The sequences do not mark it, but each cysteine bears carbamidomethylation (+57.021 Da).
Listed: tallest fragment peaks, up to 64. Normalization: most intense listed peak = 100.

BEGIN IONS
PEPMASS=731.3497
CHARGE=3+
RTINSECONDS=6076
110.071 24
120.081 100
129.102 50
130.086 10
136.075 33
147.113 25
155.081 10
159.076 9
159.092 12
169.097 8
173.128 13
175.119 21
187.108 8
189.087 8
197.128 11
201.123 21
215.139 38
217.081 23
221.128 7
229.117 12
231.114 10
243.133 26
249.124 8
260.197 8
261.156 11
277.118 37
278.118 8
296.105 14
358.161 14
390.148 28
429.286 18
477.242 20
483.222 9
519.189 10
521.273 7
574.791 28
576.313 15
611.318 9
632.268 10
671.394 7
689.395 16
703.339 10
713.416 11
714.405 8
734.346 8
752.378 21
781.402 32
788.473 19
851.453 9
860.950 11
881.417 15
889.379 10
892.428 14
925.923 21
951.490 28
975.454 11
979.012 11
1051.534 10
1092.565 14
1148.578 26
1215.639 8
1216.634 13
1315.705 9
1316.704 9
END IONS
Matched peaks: {"y1": 147.11, "y8": 752.38, "y9": 851.45, "y19²⁺": 925.92, "y20²⁺": 975.45, "b2": 243.13, "y1-H2O": 129.10, "y1-NH3": 130.09, "y2-NH3": 201.12, "a2": 215.14}
Top candidate: ELVSSTVSGAQEMVSSSVSSAK and a sodium ion in place of a proton (+21.982 Da), position not fixed by the fragments
Conf.: 0.40
Alternatives: none found

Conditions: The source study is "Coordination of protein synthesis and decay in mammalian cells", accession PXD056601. The analysed material came from Mus musculus. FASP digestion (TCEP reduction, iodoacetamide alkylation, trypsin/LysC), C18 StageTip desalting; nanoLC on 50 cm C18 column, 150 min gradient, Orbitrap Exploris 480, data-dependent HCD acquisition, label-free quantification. Proteins were digested with trypsin. Fragment spectra were generated by HCD and measured on Orbitrap Exploris 480.